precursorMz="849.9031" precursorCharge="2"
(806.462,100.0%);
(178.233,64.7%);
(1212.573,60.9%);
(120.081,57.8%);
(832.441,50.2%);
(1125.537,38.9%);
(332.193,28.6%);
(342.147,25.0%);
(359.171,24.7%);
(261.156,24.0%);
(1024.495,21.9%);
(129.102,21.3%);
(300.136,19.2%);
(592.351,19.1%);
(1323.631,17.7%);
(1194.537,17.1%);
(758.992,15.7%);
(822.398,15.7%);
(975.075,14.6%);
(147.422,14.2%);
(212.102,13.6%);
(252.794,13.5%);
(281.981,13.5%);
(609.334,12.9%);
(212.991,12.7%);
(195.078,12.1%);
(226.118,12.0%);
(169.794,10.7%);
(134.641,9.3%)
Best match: NPFQSTTTN(+0.98)DLFANK
Chance of being right: 0.95
Other candidates: -
Chemical formula: C74H111N19O27
Calculated monoisotopic mass: 1697.7897 Da
Mass error: +1.2 ppm
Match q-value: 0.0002
Organism: Trichoplusia ni
Neutral mass: 1697.792 Da
Stretches of unproven order: N1-P2, N9-D10, L11-F12, N14-K15
Annotation:
m/z 1212.573: y11
m/z 120.081: imm(F)
m/z 1125.537: y10
m/z 332.193: y3
m/z 342.147: b3-17
m/z 359.171: b3
m/z 261.156: y2
m/z 1024.495: y9
m/z 129.102: y1-18
m/z 592.351: y5
m/z 822.398: y7
m/z 212.102: b2
m/z 195.078: b2-17

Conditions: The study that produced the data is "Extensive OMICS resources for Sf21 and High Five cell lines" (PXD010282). Organisms in this study: Spodoptera frugiperda and Trichoplusia ni. Recorded for this sample: strain: High Five; material: cells; extract: tryptic peptides, high pH reversed-phase prefractionated; method: MaxQuant Andromeda peak list, HCD FTMS. Protein cleavage by trypsin. Peaks come from MaxQuant's processed lists, in which most multiply charged fragments are given as 1+.